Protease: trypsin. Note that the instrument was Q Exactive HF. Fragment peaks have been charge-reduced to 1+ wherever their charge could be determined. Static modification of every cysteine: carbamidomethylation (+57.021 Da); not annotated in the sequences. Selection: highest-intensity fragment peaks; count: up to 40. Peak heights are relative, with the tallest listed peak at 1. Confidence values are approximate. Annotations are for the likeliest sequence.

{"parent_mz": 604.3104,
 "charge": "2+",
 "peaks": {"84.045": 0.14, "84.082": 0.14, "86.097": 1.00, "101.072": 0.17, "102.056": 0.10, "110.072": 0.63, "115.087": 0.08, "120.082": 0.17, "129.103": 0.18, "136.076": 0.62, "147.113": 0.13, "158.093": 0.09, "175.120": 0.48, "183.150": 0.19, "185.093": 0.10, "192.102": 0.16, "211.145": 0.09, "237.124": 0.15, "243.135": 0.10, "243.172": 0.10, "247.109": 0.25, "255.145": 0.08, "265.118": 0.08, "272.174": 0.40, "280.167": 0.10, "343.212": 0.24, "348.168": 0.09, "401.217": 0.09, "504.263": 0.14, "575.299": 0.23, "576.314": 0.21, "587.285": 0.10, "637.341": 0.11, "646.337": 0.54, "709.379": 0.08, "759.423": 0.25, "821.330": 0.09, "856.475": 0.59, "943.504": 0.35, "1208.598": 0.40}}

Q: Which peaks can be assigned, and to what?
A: {"y1": 175.120, "y2": 272.174, "y4": 504.263, "y5": 575.299, "y6": 646.337, "y7": 759.423, "y8": 856.475, "y9": 943.504, "b2": 265.118, "y1-NH3": 158.093, "y2-NH3": 255.145, "b2-H2O": 247.109, "a2": 237.124, "int. PL-CO": 183.150, "int. SP": 185.093, "int. PL": 211.145, "imm. L/I": 86.097, "imm. Y": 136.076}

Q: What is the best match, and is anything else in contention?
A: YTSPLAATMPR
Est. probability: 99%
Other possibilities: none close

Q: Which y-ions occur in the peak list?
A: y1, y2, y4, y5, y6, y7, y8 and y9.

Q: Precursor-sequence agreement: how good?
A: Compared with the calculated m/z (604.3106), the error amounts to -0.4 ppm.